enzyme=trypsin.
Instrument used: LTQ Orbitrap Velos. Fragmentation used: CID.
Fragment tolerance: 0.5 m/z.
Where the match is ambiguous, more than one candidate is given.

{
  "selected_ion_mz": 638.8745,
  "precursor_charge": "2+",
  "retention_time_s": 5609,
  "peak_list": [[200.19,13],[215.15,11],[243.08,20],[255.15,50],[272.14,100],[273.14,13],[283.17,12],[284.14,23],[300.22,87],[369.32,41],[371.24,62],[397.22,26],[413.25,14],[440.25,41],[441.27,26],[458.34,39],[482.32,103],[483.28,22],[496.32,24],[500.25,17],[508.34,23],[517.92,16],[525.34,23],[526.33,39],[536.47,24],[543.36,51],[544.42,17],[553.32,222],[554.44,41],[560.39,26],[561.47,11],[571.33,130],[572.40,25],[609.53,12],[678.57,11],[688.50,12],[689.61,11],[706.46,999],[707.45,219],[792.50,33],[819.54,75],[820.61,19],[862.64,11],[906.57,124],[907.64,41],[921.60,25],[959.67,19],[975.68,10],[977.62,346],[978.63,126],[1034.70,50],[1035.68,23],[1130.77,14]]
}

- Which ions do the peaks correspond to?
  272.14,a(2)
284.14,y(2)
300.22,b(2)
371.24,b(3)
397.22,y(3)
440.25,b(4)-H2O
458.34,b(4)
496.32,y(4)
543.36,a(5)
553.32,b(5)-H2O
554.44,b(5)-H2O M+1
571.33,b(5)
572.40,b(5) M+1
706.46,y(6)
707.45,y(6) M+1
819.54,y(7)
820.61,y(7) M+1
906.57,y(8)
907.64,y(8) M+1
975.68,b(9)-H2O
977.62,y(9)
978.63,y(9) M+1

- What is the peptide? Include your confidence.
  WLASIPLVIHQ
Confidence: near certain

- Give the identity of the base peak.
  mz=706.46; ion=y(6); description=the last 6 residues (PLVIHQ), charge 1+

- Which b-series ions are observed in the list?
  b2, b3, b4 and b5.

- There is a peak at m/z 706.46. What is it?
  At m/z 706.46 the ion is y(6), which denotes the last 6 residues (PLVIHQ), charge 1+.

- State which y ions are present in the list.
  y2, y3, y4, y6, y7, y8 and y9.